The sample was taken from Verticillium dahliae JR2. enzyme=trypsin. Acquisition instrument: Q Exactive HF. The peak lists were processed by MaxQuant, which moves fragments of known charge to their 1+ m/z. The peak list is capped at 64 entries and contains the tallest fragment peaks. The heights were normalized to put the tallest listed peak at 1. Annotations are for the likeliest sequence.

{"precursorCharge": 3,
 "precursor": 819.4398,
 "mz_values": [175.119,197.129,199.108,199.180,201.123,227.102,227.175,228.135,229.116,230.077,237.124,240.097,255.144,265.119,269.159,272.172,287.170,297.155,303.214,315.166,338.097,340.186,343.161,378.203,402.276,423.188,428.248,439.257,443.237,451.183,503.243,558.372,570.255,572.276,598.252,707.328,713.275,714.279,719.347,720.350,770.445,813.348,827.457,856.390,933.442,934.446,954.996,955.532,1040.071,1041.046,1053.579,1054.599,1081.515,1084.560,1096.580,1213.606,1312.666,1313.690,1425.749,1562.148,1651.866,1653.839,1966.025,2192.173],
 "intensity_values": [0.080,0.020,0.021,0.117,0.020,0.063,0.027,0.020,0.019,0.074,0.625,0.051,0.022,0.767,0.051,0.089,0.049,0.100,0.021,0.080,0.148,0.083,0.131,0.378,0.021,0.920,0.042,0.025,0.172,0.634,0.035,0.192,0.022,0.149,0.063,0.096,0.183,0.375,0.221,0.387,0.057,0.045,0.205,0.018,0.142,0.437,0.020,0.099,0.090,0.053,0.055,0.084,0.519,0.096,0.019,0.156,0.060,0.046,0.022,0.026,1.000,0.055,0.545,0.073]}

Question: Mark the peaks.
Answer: y1 +R (175.119), y2 +K (303.214), y3 +V (402.276), y5 +GV (558.372), y7 +PD (770.445), y8 +G (827.457), y9 +Q (955.532), y10 +E (1084.560), y11 +E (1213.606), y12 +V (1312.666), y13 +L (1425.749), y15 +PE (1651.866), y18^2+ +GSI (954.996), y19 +G (1966.025), y20^2+ +I (1040.071), y21 +L (2192.173), y21^2+ (1096.580), b2 +TY (265.119), b3 +L (378.203), a2 (237.124), int PE-CO (199.108), int LI-CO (199.180), int SI (201.123), int PE (227.102), int LI (227.175), int VE (229.116), int IGGS (315.166), int IPE (340.186)

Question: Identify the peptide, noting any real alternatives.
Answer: {"TYLIGGSIPELVEEQGPDGVVKR": "confident, 99%"}

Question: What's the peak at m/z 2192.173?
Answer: m/z 2192.173 is assigned as y21, that is, the last 21 residues (LIGGSIPELVEEQGPDGVVKR), charge 1+.

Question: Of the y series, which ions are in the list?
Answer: y1, y2, y3, y5, y7, y8, y9, y10, y11, y12, y13, y15, y18, y19, y20 and y21.